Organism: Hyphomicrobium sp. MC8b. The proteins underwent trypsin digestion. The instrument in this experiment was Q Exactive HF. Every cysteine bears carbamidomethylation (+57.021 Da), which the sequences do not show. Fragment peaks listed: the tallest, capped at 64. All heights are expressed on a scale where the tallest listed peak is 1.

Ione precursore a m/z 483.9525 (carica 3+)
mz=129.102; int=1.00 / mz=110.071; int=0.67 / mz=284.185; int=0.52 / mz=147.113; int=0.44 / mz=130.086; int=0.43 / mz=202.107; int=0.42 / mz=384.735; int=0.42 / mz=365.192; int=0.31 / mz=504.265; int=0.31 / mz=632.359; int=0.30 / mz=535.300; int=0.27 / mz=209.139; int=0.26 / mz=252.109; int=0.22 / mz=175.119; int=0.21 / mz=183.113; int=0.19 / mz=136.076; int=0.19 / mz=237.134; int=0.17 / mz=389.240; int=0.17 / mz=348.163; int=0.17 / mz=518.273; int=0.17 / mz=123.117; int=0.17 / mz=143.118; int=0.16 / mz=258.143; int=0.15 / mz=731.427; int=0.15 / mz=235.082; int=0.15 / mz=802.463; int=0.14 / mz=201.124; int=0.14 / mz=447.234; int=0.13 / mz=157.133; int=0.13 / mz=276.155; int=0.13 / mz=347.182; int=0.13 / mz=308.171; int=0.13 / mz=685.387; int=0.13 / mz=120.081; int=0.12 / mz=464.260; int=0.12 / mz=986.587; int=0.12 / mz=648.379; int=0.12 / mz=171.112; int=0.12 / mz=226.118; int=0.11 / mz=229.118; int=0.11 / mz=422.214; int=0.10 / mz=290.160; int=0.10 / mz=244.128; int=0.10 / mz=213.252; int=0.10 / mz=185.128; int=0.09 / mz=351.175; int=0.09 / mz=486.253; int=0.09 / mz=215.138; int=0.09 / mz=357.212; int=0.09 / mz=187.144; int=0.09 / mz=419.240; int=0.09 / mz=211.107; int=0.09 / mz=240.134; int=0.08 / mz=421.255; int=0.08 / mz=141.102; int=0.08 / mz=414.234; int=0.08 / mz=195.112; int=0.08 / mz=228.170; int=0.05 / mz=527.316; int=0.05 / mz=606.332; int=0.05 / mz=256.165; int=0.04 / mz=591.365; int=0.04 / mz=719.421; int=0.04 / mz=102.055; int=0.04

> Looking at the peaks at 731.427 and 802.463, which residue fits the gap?
The interval measures 71.036 and matches alanine (A), residue mass 71.037.

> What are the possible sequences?
1) LNHVAIAVKDLEK, probability 0.99

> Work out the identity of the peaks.
147.113 y1; 276.155 y2; 389.240 y3; 504.265 y4; 632.359 y5; 731.427 y6; 802.463 y7; 986.587 y9; 365.192 b3; 464.260 b4; 535.300 b5; 648.379 b6; 719.421 b7; 129.102 y1-H2O; 130.086 y1-NH3; 258.143 y2-H2O; 486.253 y4-H2O; 308.171 y5-NH3(2+); 357.212 y6-H2O(2+); 211.107 b2-NH3; 347.182 b3-H2O; 348.163 b3-NH3; 447.234 b4-NH3; 518.273 b5-NH3; 143.118 int. VA-CO; 157.133 int. AI-CO; 171.112 int. VA; 185.128 int. AI; 201.124 int. DL-CO; 209.139 int. HV-CO; 228.170 int. VK; 229.118 int. DL; 237.134 int. HV; 244.128 int. KD; 252.109 int. NH; 256.165 int. AIA; 351.175 int. NHV; 414.234 int. AVKD; 421.255 int. HVAI; 422.214 int. NHVA; 102.055 imm. E; 110.071 imm. H

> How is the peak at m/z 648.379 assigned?
The ion observed at m/z 648.379 is b6. It represents the first 6 residues (LNHVAI), charge 1+.

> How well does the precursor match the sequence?
m/z (calc) = 483.9523; error = +0.4 ppm.

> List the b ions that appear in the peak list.
b3, b4, b5, b6 and b7.

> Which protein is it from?
methylmalonyl-CoA epimerase (HYPDE_28923, N0B3A6, Hyphomicrobium denitrificans), residues 5 to 17.